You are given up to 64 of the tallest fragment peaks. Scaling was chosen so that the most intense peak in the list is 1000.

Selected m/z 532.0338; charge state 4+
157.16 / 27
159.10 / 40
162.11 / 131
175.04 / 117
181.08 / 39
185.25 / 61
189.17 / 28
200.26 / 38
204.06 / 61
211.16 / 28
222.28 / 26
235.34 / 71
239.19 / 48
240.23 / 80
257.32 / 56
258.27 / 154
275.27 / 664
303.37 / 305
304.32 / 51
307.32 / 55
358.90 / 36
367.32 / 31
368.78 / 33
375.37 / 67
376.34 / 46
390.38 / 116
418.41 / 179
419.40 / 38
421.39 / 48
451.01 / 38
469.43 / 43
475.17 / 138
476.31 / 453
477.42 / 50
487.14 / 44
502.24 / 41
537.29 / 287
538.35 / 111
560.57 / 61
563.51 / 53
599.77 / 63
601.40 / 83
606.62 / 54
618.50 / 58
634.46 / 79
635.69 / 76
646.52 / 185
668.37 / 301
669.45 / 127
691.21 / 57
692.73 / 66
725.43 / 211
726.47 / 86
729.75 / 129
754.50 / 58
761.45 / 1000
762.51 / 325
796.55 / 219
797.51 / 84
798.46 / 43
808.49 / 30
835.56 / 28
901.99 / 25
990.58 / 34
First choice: YKLNVDQKVIQAGMFDQK
Probability: 99%
Modified residues: none
Molecular formula: C95H153N25O28S
Theoretical neutral mass: 2124.1038 Da
Mass error: +1.1 ppm
Intensity explained: 37%
Backbone bonds with an ion: 8 of 17
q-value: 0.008
Measured neutral mass: 2124.106 Da
Stretches of unproven order: Y1-V5, Q7-Q11, Q17-K18
Matched peaks: 275.27: y2 | 390.38: y3 | 537.29: y4 | 668.37: y5 | 725.43: y6 | 796.55: y7 | 754.50: y13++ | 618.50: b5 | 367.32: b6++ | 729.75: b13++ | 258.27: y2-NH3 | 601.40: b10++ or b5-NH3 | 538.35: y4 13C | 669.45: y5 13C | 726.47: y6 13C | 797.51: y7 13C

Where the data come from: Sample origin: Gallus gallus. Digested with trypsin. These spectra were measured on LTQ Orbitrap Velos. MS2 resolution: low (0.5 m/z tolerance).